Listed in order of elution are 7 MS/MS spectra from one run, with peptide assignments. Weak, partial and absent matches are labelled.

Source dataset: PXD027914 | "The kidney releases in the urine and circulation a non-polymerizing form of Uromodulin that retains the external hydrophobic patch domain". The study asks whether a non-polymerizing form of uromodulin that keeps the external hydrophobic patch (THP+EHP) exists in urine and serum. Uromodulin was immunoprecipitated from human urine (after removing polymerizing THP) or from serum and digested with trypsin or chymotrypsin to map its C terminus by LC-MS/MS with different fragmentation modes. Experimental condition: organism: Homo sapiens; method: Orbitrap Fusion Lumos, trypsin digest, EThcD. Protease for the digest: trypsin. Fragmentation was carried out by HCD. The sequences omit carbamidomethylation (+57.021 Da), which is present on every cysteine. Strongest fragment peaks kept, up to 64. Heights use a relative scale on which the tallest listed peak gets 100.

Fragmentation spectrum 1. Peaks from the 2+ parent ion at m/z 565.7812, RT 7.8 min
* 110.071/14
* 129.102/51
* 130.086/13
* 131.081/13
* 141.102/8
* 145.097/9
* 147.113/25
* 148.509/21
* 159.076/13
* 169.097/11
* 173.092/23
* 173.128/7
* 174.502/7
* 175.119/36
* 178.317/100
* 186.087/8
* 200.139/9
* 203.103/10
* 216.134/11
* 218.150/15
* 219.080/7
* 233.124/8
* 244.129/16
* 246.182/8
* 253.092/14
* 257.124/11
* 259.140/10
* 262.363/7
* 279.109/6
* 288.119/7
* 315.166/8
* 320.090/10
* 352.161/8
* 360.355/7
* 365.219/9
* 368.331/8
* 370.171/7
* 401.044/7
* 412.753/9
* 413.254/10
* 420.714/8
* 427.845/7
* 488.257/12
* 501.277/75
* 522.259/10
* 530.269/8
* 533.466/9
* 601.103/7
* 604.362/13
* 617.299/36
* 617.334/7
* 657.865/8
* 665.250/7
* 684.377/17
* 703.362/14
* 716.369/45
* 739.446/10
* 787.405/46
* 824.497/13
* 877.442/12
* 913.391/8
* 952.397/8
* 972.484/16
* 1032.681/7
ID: SAGQAVEQGQR, 0.98
Explained intensity: 24% | Cleavages seen: 7 of 10 | Order taken from the database: G3-Q4, Q8-Q10
Interpreted peaks: y7 at 787.405, y6 at 716.369, y1 at 175.119, y5 at 617.299, y9 at 972.484, a2 at 131.081, b2 at 159.076, y4 at 488.257, internal AGQ at 257.124, y10^2+ at 522.259

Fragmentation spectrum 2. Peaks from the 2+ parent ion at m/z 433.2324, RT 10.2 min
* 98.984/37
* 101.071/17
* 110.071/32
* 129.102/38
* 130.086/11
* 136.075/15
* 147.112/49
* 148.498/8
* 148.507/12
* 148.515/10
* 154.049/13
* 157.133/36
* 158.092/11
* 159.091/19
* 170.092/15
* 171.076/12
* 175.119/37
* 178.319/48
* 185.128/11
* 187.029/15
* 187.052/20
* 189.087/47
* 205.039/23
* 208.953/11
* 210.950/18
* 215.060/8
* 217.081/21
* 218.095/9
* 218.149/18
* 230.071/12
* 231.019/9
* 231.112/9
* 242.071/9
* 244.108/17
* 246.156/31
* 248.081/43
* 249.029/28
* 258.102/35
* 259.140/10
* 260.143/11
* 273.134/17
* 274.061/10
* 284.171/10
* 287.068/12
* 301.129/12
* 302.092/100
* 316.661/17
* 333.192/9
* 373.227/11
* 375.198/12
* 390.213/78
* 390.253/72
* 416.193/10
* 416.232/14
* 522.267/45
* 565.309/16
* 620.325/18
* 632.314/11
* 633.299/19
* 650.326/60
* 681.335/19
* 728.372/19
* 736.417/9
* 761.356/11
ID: no peptide assigned

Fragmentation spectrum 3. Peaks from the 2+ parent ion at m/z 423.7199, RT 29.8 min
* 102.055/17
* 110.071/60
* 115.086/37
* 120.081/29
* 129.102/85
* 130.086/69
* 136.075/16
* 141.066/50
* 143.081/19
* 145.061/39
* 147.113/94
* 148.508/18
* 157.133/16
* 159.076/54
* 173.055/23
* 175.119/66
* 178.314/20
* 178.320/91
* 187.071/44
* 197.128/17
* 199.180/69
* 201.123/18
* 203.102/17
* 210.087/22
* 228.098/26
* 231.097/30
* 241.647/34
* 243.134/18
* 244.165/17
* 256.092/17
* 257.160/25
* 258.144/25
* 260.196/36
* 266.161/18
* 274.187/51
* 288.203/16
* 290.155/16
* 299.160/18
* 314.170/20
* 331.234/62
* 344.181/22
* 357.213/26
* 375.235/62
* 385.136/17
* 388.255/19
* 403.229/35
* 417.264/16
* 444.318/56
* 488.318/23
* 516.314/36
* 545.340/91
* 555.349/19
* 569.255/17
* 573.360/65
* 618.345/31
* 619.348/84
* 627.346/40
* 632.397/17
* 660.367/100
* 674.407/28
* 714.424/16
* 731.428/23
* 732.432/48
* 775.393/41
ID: ADDGLSLR, 0.95
Explained intensity: 22% | Cleavages seen: 7 of 7 | Order taken from the database: none
Interpreted peaks: y6 at 660.367, y5 at 545.340, y1 at 175.119, y3 at 375.235, a2 at 159.076, b2 at 187.071, y7 at 775.393, internal GLS at 258.144, y4 at 488.318, y2 at 288.203
Further peaks fit a co-eluting peptide: DGTEIAIK (2+, m/z 423.73): y1 at 147.113, b2 at 173.055, y2 at 260.196, y3 at 331.234, y4 at 444.318, y5 at 573.360, y6 at 674.407, y7 at 731.428

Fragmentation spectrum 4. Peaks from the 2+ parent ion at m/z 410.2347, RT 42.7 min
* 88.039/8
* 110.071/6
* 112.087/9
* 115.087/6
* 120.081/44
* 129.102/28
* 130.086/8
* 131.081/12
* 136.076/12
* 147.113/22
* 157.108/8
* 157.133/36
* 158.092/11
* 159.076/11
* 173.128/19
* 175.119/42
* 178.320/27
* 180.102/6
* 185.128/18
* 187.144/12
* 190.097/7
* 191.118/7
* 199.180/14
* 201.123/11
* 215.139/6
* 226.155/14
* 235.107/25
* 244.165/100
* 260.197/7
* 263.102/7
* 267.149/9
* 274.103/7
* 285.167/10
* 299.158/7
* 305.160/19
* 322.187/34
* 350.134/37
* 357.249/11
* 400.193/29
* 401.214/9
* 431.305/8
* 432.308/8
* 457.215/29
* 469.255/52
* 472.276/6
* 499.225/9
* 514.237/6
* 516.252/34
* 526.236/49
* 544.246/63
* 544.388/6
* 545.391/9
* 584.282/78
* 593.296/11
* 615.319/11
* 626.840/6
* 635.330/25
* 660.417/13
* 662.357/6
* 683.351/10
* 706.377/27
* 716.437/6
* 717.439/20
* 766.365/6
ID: IAYDIPK, 0.95
Explained intensity: 27% | Cleavages seen: 6 of 6 | Order taken from the database: none
Interpreted peaks: y2 at 244.165, internal AYD at 350.134, a2 at 157.133, y1-H2O at 129.102, y6 at 706.377, y1 at 147.113, b2 at 185.128, y2-H2O at 226.155, immonium Y at 136.076, y3 at 357.249, immonium D at 88.039, y1-NH3 at 130.086, y4 at 472.276

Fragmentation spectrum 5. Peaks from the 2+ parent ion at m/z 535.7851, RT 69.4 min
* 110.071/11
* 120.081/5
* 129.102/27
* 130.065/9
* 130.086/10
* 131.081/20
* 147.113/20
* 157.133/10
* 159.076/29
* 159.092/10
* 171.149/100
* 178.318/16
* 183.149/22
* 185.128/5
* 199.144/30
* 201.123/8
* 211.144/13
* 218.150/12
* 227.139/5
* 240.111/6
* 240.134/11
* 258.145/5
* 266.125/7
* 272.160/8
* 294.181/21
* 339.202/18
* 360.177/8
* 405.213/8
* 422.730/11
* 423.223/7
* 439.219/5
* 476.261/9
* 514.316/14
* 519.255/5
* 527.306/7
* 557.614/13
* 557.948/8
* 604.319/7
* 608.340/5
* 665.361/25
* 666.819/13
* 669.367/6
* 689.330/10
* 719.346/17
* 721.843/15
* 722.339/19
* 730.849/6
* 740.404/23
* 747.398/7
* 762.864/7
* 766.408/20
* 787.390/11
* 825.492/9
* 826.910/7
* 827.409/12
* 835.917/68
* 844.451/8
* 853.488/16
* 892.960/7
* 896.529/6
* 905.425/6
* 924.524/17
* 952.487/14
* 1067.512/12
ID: none found

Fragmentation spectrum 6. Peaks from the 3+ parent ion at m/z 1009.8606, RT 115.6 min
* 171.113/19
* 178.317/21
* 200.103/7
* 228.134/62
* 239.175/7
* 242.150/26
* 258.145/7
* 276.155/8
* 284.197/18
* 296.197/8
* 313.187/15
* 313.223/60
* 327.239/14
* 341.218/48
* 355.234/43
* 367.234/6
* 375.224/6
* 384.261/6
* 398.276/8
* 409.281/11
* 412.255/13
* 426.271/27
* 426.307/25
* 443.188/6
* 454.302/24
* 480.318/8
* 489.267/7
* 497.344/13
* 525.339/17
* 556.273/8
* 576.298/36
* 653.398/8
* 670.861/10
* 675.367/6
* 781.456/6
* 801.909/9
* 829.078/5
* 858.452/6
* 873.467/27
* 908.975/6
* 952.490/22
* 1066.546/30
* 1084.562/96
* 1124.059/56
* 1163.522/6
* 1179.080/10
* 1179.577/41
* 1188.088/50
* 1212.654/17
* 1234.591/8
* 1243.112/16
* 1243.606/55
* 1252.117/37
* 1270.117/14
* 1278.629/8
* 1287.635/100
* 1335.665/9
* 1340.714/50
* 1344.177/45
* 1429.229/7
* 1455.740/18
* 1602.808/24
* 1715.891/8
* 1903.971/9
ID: no confident match

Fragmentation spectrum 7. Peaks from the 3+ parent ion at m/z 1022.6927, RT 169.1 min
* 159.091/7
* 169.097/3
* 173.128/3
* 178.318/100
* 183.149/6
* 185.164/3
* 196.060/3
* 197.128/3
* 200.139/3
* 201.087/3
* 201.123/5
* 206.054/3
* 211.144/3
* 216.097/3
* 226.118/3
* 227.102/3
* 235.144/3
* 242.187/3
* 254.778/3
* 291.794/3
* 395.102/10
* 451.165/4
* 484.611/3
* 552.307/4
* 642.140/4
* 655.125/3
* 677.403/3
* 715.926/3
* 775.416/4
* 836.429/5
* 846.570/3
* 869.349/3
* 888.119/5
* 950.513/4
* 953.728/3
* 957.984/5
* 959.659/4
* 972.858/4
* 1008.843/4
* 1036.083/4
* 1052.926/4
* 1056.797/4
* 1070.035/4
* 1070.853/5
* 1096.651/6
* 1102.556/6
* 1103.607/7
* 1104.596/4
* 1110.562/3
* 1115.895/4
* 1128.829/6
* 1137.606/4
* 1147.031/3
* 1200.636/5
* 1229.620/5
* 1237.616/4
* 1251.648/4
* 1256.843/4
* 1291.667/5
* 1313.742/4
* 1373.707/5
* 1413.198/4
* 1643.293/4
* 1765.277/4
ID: unknown